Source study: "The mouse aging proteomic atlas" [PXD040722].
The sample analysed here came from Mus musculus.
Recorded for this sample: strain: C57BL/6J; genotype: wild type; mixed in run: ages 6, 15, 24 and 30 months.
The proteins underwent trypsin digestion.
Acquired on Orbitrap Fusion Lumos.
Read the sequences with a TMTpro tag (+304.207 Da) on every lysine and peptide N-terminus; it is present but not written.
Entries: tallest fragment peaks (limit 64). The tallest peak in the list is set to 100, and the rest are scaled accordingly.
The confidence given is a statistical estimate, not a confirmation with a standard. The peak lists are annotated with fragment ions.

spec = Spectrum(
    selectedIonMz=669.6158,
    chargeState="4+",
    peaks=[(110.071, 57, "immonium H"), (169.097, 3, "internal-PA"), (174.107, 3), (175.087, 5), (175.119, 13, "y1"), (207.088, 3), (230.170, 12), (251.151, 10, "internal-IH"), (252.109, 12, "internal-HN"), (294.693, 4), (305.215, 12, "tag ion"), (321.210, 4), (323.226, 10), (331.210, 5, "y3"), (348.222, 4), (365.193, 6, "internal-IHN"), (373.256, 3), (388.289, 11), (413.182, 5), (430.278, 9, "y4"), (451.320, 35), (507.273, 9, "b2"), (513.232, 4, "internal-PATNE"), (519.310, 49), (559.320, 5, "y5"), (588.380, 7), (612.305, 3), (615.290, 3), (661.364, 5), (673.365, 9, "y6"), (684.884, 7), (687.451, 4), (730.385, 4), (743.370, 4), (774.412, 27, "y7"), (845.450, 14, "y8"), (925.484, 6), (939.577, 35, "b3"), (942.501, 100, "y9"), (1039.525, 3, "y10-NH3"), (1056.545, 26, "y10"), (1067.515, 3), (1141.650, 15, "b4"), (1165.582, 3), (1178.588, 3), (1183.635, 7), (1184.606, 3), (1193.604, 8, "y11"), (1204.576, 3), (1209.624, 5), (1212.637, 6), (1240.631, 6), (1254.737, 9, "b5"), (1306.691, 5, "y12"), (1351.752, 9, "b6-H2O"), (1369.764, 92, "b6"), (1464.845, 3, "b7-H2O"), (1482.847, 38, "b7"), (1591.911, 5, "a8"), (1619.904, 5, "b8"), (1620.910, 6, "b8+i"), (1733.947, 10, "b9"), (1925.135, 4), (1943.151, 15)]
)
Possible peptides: {"SDKW[Oxidation]IDIHNPATNEVVGR": 0.90}
Molecular formula: C105[13C]14H189N29[15N]4O36 | Calculated mass: 2674.4324 Da | Cleavages seen: 15 of 17 | Measured neutral mass: 2674.434 Da